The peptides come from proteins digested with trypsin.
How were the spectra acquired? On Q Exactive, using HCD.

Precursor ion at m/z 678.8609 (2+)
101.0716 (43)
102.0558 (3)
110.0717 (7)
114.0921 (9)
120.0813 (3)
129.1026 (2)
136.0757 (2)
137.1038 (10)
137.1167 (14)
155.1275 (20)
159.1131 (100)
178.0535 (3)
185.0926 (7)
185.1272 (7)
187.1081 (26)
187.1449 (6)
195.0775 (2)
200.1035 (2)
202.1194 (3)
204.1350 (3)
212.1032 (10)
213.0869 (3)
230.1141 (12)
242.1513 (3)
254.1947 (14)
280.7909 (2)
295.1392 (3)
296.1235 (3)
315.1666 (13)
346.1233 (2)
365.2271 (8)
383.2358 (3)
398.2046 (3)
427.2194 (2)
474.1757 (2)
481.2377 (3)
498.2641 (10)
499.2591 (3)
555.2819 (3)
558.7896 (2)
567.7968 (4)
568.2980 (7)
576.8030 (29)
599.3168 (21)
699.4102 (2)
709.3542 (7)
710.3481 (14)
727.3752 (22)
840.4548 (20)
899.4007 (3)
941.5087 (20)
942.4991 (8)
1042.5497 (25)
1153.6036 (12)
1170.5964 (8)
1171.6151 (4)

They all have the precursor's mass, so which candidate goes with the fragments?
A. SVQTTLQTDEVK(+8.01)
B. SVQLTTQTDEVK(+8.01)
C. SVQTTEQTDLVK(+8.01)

A

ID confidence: almost certain
Fragment assignments: 159.1131 [a2] | 101.0716 [imm. Q] | 576.8030 [y10-H2O²⁺] | 187.1081 [b2] | 1042.5497 [y9] | 727.3752 [y6] | 599.3168 [y5] | 941.5087 [y8] | 840.4548 [y7] | 155.1275 [y1] | 137.1167 [y1-H2O] | 254.1947 [y2] | 710.3481 [y6-NH3] | 315.1666 [b3] | 230.1141 [internal QT] | 1153.6036 [y10-NH3] | 498.2641 [y4] | 212.1032 [internal QT-H2O] | 365.2271 [y3-H2O] | 1170.5964 [y10] | 709.3542 [y6-H2O] | 481.2377 [y4-NH3] | 398.2046 [b4-H2O] | 242.1513 [internal LQ] | 202.1194 [internal QT-CO] | 383.2358 [y3] | 499.2591 [b5-H2O] | 102.0558 [imm. E] | 346.1233 [internal TDE]